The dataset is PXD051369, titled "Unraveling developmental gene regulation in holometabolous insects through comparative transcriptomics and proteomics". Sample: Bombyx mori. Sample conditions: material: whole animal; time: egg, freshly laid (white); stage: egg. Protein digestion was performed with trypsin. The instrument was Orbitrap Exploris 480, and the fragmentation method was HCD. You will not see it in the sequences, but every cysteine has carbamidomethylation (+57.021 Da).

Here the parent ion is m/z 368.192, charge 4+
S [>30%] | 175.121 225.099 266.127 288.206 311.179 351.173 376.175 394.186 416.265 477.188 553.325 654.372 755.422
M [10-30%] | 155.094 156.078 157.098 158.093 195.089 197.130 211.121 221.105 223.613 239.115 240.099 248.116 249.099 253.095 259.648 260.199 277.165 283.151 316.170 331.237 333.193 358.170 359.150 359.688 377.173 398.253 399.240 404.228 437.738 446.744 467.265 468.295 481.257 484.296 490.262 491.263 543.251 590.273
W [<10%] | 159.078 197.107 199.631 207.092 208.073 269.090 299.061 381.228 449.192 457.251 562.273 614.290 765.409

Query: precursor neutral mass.
Computed: 1468.739 Da. Method: (m/z − 1.00728) × 4.

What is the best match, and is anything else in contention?
#1 HQQPSHTTHQIR	secure

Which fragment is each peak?
m/z 175.121: y1
m/z 416.265: y3
m/z 394.186: b3
m/z 376.175: b3-H2O
m/z 266.127: b2
m/z 288.206: y2
m/z 755.422: y6
m/z 654.372: y5
m/z 225.099: int(SH)
m/z 553.325: y4
m/z 239.115: b6^3
m/z 399.240: y3-NH3
m/z 158.093: y1-NH3
m/z 437.738: y7-H2O^2
m/z 249.099: b2-NH3
m/z 277.165: y4^2
m/z 248.116: b2-H2O
m/z 446.744: y7^2
m/z 358.170: b6^2
m/z 490.262: y8^2
m/z 398.253: y3-H2O
m/z 481.257: y8-H2O^2
Probably co-isolated: AGREEASASAR [z=3] - y3 333.193, y4 404.228, y5 491.263, b6 614.290